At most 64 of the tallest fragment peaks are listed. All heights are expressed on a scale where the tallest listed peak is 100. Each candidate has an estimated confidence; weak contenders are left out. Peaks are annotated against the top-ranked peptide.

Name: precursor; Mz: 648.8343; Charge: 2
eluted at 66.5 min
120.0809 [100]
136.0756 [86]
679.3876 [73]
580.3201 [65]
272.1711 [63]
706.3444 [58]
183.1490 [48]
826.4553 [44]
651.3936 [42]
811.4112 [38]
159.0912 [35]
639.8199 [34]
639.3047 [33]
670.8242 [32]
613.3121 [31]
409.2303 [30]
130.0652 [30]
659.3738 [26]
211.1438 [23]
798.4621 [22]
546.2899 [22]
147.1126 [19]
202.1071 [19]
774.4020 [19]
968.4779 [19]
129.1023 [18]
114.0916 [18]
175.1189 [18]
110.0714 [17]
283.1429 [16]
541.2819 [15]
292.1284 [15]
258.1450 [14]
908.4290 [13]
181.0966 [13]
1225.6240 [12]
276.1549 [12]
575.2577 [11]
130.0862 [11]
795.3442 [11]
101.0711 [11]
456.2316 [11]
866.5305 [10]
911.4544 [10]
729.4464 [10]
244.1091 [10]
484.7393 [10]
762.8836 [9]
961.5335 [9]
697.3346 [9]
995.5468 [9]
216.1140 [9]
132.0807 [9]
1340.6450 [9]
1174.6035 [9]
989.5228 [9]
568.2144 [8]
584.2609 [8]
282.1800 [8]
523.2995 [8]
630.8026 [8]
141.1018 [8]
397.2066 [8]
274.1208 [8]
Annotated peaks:
immonium H: 110.0714
a1: 114.0916
y1-H2O: 129.1023
y1-NH3: 130.0862
y1: 147.1126
y2-H2O: 258.1450
a2: 274.1208
y2: 276.1549
b4: 568.2144
y6: 729.4464
b6: 795.3442
b7: 908.4290
y8: 995.5468
Rank 1: (+42.01)-VC(+57.02)EHLNLLEK, 40%

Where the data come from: Derived from Mus musculus. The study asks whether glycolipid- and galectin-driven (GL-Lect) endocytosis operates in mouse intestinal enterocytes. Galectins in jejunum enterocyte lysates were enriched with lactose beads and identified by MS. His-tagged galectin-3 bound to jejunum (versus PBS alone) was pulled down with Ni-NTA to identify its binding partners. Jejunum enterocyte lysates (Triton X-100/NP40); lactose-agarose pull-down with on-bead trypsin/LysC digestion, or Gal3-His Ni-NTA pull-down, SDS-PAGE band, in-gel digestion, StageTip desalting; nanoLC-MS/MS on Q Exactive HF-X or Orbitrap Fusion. The sample: strain: C57BL/6; material: jejunum enterocytes. Proteins were digested with trypsin. Tandem mass spectra were obtained by HCD.